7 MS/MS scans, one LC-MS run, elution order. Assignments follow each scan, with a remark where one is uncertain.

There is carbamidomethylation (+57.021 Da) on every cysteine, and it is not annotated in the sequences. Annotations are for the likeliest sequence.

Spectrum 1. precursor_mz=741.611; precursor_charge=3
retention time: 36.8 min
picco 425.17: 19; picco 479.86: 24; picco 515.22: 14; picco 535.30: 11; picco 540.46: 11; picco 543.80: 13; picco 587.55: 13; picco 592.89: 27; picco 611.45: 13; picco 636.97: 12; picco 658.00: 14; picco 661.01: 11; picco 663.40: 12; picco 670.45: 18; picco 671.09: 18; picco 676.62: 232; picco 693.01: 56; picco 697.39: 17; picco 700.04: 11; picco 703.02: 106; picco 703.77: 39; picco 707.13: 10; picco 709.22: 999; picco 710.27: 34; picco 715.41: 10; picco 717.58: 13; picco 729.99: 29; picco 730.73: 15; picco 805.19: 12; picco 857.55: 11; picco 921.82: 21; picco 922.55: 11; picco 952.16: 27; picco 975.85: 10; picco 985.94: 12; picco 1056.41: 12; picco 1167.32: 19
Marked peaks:
- 709.22: precursor-H3PO4+++
- 952.16: b7
- 592.89: y10++
- 479.86: y8-H3PO4++
Proposed peptide: HQQES[+79.9663]DFSGAYS[+79.9663]DADLHR
Conf.: 0.95
Monoisotopic mass: 2221.8103 Da
Explained intensity: 56%
Protein match: Ubiquitin carboxyl-terminal hydrolase 42 (Usp42, B2RQC2)

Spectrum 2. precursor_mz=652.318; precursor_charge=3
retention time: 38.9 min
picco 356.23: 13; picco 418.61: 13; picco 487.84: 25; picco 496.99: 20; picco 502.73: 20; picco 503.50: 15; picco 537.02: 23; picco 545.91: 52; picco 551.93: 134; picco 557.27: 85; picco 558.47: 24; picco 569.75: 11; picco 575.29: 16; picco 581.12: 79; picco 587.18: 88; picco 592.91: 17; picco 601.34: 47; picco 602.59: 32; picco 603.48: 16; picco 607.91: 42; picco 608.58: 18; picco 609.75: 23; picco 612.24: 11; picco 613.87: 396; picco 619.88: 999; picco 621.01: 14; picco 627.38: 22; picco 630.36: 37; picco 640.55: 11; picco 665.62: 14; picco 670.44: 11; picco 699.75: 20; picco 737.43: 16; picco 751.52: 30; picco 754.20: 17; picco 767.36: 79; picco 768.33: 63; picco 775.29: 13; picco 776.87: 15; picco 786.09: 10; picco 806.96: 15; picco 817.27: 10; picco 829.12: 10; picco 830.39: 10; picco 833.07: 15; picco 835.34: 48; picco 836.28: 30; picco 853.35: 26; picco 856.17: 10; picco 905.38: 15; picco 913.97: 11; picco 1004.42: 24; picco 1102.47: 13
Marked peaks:
- 619.88: precursor-H3PO4+++
- 551.93: y10++
- 557.27: y5
- 767.36: y7
- 545.91: b11-H3PO4++
- 601.34: y11++
- 751.52: y14++
- 853.35: b8
- 609.75: y17+++
Proposed peptide: KASS[+79.9663]TAKVPAS[+79.9663]PLPGLDR
Conf.: 0.55
Alternative assignments: KAS[+79.9663]STAKVPAS[+79.9663]PLPGLDR (0.35); KASST[+79.9663]AKVPAS[+79.9663]PLPGLDR (0.10)
Localization is not certain.
Protein match: Serine/threonine-protein kinase MARK2 (Mark2, Q05512)

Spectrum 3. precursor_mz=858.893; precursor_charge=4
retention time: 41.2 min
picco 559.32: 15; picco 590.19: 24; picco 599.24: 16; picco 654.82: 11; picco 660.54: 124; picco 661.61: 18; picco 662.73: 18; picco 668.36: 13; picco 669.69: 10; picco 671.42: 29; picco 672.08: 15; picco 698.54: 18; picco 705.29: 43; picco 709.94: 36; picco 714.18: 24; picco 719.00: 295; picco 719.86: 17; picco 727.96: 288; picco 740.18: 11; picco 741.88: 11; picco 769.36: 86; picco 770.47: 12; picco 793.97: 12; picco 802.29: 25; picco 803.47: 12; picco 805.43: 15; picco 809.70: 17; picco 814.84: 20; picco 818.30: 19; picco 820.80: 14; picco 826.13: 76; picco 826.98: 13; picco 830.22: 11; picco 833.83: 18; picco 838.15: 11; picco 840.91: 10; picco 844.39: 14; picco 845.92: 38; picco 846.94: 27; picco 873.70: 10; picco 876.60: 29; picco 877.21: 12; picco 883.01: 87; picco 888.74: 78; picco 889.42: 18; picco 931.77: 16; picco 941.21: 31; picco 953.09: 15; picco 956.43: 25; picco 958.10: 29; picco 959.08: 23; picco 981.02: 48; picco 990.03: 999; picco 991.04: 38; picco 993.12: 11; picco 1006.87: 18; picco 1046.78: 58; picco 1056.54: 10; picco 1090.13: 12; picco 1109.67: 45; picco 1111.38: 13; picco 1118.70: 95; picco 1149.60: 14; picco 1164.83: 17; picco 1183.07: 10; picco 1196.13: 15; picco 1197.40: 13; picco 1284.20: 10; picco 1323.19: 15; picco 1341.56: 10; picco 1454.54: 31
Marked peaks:
- 990.03: y17++
- 719.00: b14-H2O++
- 727.96: b14++
- 660.54: y17+++
- 1118.70: y20++
- 883.01: y24-H2O+++ or y24-NH3+++
- 769.36: b7
- 888.74: y24+++
- 981.02: y17-H2O++
- 705.29: y6
- 1454.54: b14
- 671.42: b13++
- 802.29: y7
- 770.47: b7 M+1
- 803.47: y7 M+1
Proposed peptide: DRGETPLPDSEGSIPTS[+79.9663]PEAEEKQPMGEIQK
Conf.: 0.85
Alternative assignments: DRGETPLPDSEGSIPT[+79.9663]SPEAEEKQPMGEIQK (0.05)
Localization is not certain.
Monoisotopic mass: 3431.5440 Da
Explained intensity: 67%
Protein match: Dynein axonemal assembly factor 1 (Dnaaf1, Q9D2H9)

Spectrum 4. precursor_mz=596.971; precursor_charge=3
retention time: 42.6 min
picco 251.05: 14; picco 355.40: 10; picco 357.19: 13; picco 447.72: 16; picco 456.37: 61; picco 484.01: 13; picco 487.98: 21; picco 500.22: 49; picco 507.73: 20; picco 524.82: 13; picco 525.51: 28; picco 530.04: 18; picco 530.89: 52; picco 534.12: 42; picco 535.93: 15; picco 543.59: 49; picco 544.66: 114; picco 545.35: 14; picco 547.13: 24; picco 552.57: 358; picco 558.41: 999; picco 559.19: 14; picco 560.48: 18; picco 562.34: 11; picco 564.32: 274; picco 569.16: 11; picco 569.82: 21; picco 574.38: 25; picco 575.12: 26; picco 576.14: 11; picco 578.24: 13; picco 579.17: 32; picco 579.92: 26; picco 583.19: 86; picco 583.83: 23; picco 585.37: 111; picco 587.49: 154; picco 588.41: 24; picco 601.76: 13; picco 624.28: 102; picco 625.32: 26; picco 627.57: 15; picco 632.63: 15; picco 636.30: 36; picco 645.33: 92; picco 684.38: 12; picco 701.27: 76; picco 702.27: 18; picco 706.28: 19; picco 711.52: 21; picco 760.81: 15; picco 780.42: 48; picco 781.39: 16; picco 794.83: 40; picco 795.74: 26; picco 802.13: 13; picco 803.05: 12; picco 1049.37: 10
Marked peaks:
- 552.57: b11-H3PO4++
- 564.32: precursor-H3PO4+++
- 587.49: y5
- 544.66: b10++
- 624.28: b6
- 645.33: b12++
- 583.19: y10++
- 456.37: y8++
- 500.22: y4
- 780.42: b8-H3PO4
- 636.30: b12-H2O++
- 625.32: b6 M+1
- 574.38: y10-H2O++
- 588.41: y5 M+1
- 781.39: b8-H3PO4 M+1
Proposed peptide: RIPSAVSS[+79.9663]PLNSPLDR
Conf.: 0.90
Alternative assignments: RIPSAVS[+79.9663]SPLNSPLDR (0.05)
Localization is not certain.
Monoisotopic mass: 1787.8931 Da
Explained intensity: 42%
Protein match: Nuclear pore complex protein Nup153 (Nup153, E9Q3G8)

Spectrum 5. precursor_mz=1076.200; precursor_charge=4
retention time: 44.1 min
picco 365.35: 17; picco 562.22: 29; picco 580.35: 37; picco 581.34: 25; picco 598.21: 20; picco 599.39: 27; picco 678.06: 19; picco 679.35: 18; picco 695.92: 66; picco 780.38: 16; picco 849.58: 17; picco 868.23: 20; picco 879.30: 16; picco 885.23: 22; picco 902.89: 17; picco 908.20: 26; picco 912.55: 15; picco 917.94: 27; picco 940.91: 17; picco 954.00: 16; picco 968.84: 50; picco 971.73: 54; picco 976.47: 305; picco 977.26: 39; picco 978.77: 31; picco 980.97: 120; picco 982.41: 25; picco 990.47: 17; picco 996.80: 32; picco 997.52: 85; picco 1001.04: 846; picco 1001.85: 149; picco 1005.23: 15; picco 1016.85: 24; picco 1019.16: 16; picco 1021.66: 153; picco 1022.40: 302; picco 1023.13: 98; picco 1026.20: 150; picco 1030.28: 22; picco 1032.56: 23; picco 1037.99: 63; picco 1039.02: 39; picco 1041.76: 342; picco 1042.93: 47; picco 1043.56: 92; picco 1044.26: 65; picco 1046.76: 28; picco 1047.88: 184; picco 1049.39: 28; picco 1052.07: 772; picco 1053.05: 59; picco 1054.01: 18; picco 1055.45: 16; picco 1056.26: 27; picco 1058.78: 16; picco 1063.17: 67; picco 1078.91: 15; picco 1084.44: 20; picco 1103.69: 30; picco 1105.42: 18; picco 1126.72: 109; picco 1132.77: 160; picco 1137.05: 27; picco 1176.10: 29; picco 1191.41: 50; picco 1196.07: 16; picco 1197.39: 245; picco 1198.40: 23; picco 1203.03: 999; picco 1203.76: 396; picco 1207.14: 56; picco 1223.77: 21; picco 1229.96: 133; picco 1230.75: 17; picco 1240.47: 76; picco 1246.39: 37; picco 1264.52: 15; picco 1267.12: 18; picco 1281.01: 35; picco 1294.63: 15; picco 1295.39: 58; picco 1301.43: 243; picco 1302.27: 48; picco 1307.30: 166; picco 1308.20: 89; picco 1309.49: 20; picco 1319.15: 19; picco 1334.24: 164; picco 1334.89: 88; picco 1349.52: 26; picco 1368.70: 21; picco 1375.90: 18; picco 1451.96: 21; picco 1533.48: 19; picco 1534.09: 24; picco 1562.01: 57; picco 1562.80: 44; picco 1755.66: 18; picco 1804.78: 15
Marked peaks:
- 1203.03: y34+++
- 1041.76: y29+++
- 1022.40: y28+++ or y9-H2O
- 1301.43: y37-H2O+++ or y37-NH3+++
- 1307.30: y37+++
- 1334.24: b13
- 1334.89: y38-H3PO4+++
- 1240.47: y11
- 695.92: b6
- 1207.14: y22++
- 1049.39: y19++
- 908.20: b8
- 598.21: b6-H3PO4
- 1533.48: b16-H3PO4
Proposed peptide: NST[+79.9663]PSEPDSGQGPPAEEEEGEEEAAKEEAEAQGVRDHESL
Conf.: 0.50
Alternative assignments: NS[+79.9663]TPSEPDSGQGPPAEEEEGEEEAAKEEAEAQGVRDHESL (0.30); NSTPS[+79.9663]EPDSGQGPPAEEEEGEEEAAKEEAEAQGVRDHESL (0.10)
Localization is not certain.
Protein match: Hepatoma-derived growth factor (Hdgf, P51859)

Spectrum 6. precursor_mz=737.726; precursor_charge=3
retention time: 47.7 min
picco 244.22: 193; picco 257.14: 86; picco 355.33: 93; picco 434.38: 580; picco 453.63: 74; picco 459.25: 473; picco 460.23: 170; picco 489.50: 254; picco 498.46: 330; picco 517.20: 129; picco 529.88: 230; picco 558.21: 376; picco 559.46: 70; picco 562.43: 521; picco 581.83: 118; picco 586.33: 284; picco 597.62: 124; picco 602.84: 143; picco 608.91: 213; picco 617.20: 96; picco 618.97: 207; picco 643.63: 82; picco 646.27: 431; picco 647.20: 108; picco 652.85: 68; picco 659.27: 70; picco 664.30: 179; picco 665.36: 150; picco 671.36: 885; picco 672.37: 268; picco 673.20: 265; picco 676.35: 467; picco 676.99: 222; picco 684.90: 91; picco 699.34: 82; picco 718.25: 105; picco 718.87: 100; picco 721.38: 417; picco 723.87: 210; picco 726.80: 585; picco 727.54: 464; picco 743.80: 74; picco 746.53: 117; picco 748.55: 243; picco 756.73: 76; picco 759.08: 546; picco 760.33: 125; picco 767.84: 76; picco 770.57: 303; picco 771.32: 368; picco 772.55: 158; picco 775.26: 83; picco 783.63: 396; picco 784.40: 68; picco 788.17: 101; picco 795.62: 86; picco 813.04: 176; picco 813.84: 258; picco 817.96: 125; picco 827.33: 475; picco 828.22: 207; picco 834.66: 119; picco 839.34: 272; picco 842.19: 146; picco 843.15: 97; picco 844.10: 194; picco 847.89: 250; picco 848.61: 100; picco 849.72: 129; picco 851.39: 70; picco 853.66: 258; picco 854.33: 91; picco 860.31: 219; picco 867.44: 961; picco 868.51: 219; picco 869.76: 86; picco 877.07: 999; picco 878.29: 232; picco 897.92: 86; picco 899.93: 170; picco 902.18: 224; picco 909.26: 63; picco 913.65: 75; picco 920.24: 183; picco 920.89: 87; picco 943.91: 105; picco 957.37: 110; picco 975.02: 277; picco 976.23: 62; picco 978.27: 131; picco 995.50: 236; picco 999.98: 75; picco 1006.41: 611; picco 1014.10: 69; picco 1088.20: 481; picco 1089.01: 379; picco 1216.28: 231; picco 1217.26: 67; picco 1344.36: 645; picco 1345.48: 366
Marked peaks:
- 877.07: b15++
- 867.44: y8
- 671.36: y6
- 1344.36: b11
- 726.80: y13++
- 434.38: y8++
- 759.08: b6
- 562.43: y10++
- 1088.20: b9
- 827.33: b14++
- 459.25: y4
- 676.35: y12++
- 646.27: b5 or y17+++
- 721.38: b12++
- 783.63: y14++
- 1089.01: b9 M+1
- 558.21: y5
- 771.32: b13++
- 1345.48: b11 M+1
- 498.46: y9++
- 770.57: y7
- 672.37: y6 M+1
- 847.89: y15++
- 995.50: y9
- 860.31: b7
- 868.51: y8 M+1
- 608.91: b10++
- 618.97: y11++
- 244.22: y2
- 920.24: b16++
- 460.23: y4 M+1
- 842.19: b7-H2O
- 517.20: b4
- 957.37: b8-H2O
- 843.15: b7-H2O M+1
Proposed peptide: [-17.0265]-QYNQEITDLKQPVLVSQPK
Conf.: 0.99
Monoisotopic mass: 2210.1583 Da
Explained intensity: 59%
Protein match: Piwi-like protein 1 (Piwil1, Q9JMB7)

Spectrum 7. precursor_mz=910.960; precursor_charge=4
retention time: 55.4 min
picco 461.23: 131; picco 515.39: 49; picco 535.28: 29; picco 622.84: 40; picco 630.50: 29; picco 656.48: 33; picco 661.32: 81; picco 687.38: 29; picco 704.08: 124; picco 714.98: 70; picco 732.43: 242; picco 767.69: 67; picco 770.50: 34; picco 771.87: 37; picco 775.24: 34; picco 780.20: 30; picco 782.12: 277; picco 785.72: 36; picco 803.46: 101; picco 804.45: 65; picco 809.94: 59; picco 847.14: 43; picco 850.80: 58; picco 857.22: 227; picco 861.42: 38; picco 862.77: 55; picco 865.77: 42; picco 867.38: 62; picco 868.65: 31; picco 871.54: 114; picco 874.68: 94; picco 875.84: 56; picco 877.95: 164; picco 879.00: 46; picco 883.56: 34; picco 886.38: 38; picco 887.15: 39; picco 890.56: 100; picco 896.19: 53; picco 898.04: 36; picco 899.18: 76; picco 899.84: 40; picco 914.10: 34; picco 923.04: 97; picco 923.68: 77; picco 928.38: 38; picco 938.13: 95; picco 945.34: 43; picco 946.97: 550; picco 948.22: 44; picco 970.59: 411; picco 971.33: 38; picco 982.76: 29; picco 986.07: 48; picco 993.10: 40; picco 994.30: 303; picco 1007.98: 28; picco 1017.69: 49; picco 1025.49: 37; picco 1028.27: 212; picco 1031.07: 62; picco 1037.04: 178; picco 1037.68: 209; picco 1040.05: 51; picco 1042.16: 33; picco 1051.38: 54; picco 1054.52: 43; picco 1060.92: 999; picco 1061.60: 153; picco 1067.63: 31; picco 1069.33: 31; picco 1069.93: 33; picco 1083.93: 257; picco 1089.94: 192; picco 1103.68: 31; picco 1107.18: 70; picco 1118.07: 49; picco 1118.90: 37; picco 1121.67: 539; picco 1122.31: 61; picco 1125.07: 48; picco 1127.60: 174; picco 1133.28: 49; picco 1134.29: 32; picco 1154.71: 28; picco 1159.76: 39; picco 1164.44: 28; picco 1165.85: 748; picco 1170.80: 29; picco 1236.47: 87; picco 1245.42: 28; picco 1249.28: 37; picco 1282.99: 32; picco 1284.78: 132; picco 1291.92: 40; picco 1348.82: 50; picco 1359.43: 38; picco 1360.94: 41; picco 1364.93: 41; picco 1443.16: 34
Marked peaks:
- 1060.92: b30+++
- 1165.85: b33+++
- 970.59: b27+++
- 994.30: b28+++
- 782.12: b14++
- 732.43: y7
- 1089.94: y21++ or b31+++
- 1127.60: b32+++
- 1061.60: a9
- 1284.78: b23++
- 461.23: y4
- 704.08: b12++
- 803.46: y8
- 938.13: b27-H3PO4+++
- 874.68: y9
- 661.32: y6
- 804.45: y8 M+1
- 875.84: y9 M+1
Proposed peptide: RILSDVTHS[+79.9663]AVFGVPAS[+79.9663]KSTQLLQAAAAEASLNK
Conf.: 0.25
Alternative assignments: RILSDVTHS[+79.9663]AVFGVPASKS[+79.9663]TQLLQAAAAEASLNK (0.20); RILS[+79.9663]DVTHSAVFGVPAS[+79.9663]KSTQLLQAAAAEASLNK (0.20); RILS[+79.9663]DVTHSAVFGVPASKS[+79.9663]TQLLQAAAAEASLNK (0.10)
Localization is not certain.

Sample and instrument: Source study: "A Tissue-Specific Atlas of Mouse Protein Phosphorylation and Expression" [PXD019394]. The sample originates from Mus musculus. Experimental condition: run type: fraction series; material: testis; extract: phosphopeptides, SCX-IMAC enrichment; fraction: 10. Digestion: trypsin. Spectra from LTQ Orbitrap, fragmentation method CID. The fragment scans are low resolution (about ±0.5 m/z).